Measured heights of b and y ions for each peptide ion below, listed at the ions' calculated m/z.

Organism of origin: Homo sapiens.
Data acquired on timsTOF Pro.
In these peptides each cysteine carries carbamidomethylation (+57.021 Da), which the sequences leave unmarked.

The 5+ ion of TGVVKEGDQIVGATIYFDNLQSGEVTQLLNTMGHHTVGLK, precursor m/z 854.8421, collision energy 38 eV
457.733 49 b9++
514.275 99 b10++
540.785 100 y10++
654.348 69 y12++
671.372 40 b7+
734.904 60 b15++
825.443 54 y15++
874.977 60 y16++
914.458 55 b9+
947.483 75 b18++
968.009 26 y18++
979.514 39 y9+
1011.526 29 y19++
1027.542 45 b10+
1075.555 31 y20++
1080.562 22 y10+
1126.610 39 b11+
1194.605 82 y11+
1246.632 23 y23++
1320.166 47 y24++

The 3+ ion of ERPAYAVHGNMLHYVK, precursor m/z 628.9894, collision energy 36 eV
246.181 58 y2+
409.245 47 y3+
462.738 100 b8++
491.249 93 b9++
546.303 58 y4+
548.270 66 b10++
549.779 74 y9++
599.313 58 y10++
613.790 83 b11++
617.304 68 b5+
659.388 42 y5+
670.332 55 b12++
688.341 71 b6+
738.862 63 b13++
787.410 60 b7+
790.428 44 y6+
961.492 56 y8+
1095.533 51 b10+
1098.551 74 y9+
1339.658 30 b12+

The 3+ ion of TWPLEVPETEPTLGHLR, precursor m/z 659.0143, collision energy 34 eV
288.134 66 b2+
595.367 100 y5+
625.330 95 y11++
627.314 79 b5+
726.382 62 b6+
793.468 47 y7+
1023.558 39 y9+
1152.601 29 y10+
1249.654 49 y11+

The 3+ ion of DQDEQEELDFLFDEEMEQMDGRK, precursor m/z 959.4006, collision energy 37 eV
359.120 92 b3+
488.162 87 b4+
616.221 51 b5+
684.282 74 y11++
745.263 100 b6+
757.816 64 y12++
814.358 64 y13++
887.892 67 y14++
945.406 56 y15++
987.390 42 b8+
1001.948 56 y16++
1066.469 58 y17++
1130.990 34 y18++
1195.020 54 y19++
1259.541 82 y20++
1317.055 61 y21++

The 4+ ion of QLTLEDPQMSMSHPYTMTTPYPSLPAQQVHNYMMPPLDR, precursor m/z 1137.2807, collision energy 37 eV
343.198 47 b3+
585.324 80 b5+
597.336 45 y5+
700.351 64 b6+
1047.517 100 y18++
1136.523 16 y9+
1143.535 40 b10+
1177.575 79 y20++

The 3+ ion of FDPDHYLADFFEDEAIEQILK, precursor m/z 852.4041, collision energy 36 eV
360.155 35 b3+
372.237 65 y6++
537.730 67 b9++
594.311 61 y10++
630.382 60 y5+
667.846 75 y11++
684.798 56 b11++
743.466 54 y6+
749.320 33 b12++
775.305 55 b6+
814.503 100 y7+
871.354 72 b14++
888.389 31 b7+
906.873 70 b15++
943.546 56 y8+
959.426 27 b8+
1058.573 47 y9+
1074.453 39 b9+
1091.966 94 b18++
1147.055 54 y19++
1187.615 16 y10+
1221.521 31 b10+
1368.589 47 b11+

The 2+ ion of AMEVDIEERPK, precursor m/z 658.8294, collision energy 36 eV
332.127 100 b3+
400.267 27 y3+
431.196 31 b4+
529.309 40 y4+
546.223 21 b5+
658.352 32 y5+
659.307 60 b6+
771.436 44 y6+
886.463 50 y7+
985.531 33 y8+
1114.574 16 y9+

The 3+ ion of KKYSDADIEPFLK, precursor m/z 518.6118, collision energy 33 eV
254.150 17 b4++
407.265 100 y3+
504.318 34 y4+
622.320 35 b5+
633.361 30 y5+
693.357 28 b6+
746.445 48 y6+
808.384 38 b7+
861.472 25 y7+
932.509 41 y8+
1134.568 28 y10+

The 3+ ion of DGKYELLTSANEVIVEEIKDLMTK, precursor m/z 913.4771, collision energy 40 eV
248.160 50 y2+
301.151 39 b3+
464.214 28 b4+
492.285 35 y4+
593.257 40 b5+
607.312 37 y5+
659.868 49 y11++
661.317 100 b12++
706.341 23 b6+
709.402 13 y12++
710.851 36 b13++
735.407 29 y6+
819.425 25 b7+
909.979 29 y16++
945.970 25 b17++
960.503 33 y17++
977.534 16 y8+
1073.587 34 y19++
1078.542 33 b10+
1106.576 11 y9+
1138.109 36 y20++
1180.615 18 b21++
1192.584 46 b11+
1219.640 30 y21++
1321.627 26 b12+
1420.695 18 b13+

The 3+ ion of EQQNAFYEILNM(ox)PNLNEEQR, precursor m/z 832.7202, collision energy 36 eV
303.178 27 y2+
386.167 29 b3+
432.220 80 y3+
500.246 100 y8++
571.247 31 b5+
573.764 69 y9++
630.786 47 y10++
675.306 26 y5+
718.315 46 b6+
788.390 50 y6+
902.433 38 y7+
999.485 61 y8+
1010.421 27 b8+
1123.505 33 b9+
1146.521 12 y9+
1260.564 23 y10+

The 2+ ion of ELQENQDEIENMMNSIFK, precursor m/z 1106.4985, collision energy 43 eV
294.181 23 y2+
407.265 92 y3+
494.297 95 y4+
500.235 49 b4+
608.340 22 y5+
739.381 49 y6+
742.337 100 b6+
857.364 80 b7+
870.421 52 y7+
984.464 57 y8+
986.406 95 b8+
1099.490 67 b9+
1470.660 49 y12+

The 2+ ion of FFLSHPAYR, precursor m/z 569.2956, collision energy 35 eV
295.144 26 b2+
338.182 39 y2+
408.228 40 b3+
409.219 20 y3+
506.272 71 y4+
632.319 26 b5+
643.331 79 y5+
730.363 100 y6+
843.447 30 y7+
990.516 14 y8+